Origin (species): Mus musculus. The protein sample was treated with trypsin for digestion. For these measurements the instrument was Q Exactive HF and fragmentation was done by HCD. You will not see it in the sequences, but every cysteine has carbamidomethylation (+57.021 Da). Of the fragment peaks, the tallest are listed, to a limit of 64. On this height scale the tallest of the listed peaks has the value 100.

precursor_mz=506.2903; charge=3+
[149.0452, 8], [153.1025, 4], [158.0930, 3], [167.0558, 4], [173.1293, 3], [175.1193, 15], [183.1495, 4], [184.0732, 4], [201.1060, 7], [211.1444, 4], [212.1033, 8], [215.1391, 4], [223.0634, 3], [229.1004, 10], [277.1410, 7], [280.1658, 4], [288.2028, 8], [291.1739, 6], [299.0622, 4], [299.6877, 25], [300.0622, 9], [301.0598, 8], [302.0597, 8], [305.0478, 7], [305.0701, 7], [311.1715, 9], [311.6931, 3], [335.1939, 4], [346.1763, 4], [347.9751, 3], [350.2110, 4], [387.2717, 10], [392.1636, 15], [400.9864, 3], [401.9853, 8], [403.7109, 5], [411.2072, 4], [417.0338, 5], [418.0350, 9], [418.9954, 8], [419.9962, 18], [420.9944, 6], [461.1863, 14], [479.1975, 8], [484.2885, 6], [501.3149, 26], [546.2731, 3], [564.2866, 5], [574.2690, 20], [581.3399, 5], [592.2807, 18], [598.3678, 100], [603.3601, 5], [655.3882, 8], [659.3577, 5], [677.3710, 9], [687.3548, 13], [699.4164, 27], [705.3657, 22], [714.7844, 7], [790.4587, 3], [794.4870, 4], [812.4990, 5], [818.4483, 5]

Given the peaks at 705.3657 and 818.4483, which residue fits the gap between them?
A residue mass of 113.0841, that of leucine or isoleucine (L/I), matches the observed gap of 113.0826.

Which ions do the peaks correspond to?
175.12: y1
288.20: y2
387.27: y3
501.31: y4
598.37: y5
299.69: y5²⁺
699.42: y6
350.21: y6²⁺
812.50: y7
211.14: b2
592.28: b5
705.37: b6
818.45: b7
158.09: y1-NH3
484.29: y4-NH3
581.34: y5-NH3
291.17: y5-NH3²⁺
794.49: y7-H2O
574.27: b5-H2O
687.35: b6-H2O
183.15: a2
564.29: a5
677.37: a6
790.46: a7
201.11: internal PM-CO
212.10: internal PN
215.14: internal IT
229.10: internal PM
311.17: internal PNV
392.16: internal PMY
479.20: internal PMYS

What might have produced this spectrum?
{"IPMYSIITPNVLR": "99%"}

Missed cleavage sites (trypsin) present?
Missed cleavages: none.

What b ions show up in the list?
b2, b5, b6 and b7.

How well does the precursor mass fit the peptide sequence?
m/z calculated: 506.2901. Resulting error: +0.5 ppm.

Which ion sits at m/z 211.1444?
m/z 211.1444 is assigned as b2, that is, the first 2 residues (IP), charge 1+.